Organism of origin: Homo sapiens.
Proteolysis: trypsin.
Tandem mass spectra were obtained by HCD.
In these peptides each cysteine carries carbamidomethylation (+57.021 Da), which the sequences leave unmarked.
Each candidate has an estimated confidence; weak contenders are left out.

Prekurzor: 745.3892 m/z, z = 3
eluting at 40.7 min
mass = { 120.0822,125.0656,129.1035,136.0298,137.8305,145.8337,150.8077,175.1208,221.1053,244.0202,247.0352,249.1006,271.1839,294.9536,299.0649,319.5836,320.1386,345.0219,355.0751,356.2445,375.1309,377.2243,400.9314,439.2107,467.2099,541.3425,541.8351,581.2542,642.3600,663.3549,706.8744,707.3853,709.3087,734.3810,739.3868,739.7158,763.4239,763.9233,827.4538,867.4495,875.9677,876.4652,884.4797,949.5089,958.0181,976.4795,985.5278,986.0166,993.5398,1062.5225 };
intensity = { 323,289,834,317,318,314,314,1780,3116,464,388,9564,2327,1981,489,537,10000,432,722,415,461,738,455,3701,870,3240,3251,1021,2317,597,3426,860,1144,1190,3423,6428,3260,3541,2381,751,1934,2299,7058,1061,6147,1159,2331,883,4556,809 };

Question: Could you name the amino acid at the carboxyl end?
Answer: The residue is arginine (R).

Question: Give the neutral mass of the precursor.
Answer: Take the m/z, subtract 1.00728, multiply what remains by 3, and you get 2233.146 Da.

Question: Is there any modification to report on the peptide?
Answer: Yes, record cyclisation to pyroglutamate on the N-terminus.

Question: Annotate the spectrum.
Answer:
- 175.12: y1 +R
- 271.18: y4^2 +RPI
- 377.22: y6^2 +PD
- 541.34: y9^2 +KLS
- 642.36: y11^2 +SD
- 706.87: y12^2 +E
- 763.42: y13^2 +L
- 827.45: y14^2 +Q
- 884.48: y15^2 +N
- 958.02: y16^2 +F
- 993.54: y17^2 +A
- 249.10: b2 +[-17.0265]-QH
- 320.14: b3 +A
- 467.21: b4 +F
- 581.25: b5 +N
- 709.31: b6 +Q
- 875.97: y15-NH3^2
- 949.51: y16-NH3^2
- 221.11: a2
- 439.21: a4
- 739.39: parent-H2O^3
- 739.72: parent-NH3^3
- 120.08: Imm-F
- 763.92: y13^2 isotope
- 876.47: y15-NH3^2 isotope

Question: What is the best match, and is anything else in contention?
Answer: [-17.0265]-QHAFNQLESDKLSPDRPIR
Certainty: confident, 99%
Could also be: none

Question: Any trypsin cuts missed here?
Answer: 1 altogether: after K11.

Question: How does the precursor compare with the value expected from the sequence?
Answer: m/z (calc) = 745.3819; error = +9.7 ppm.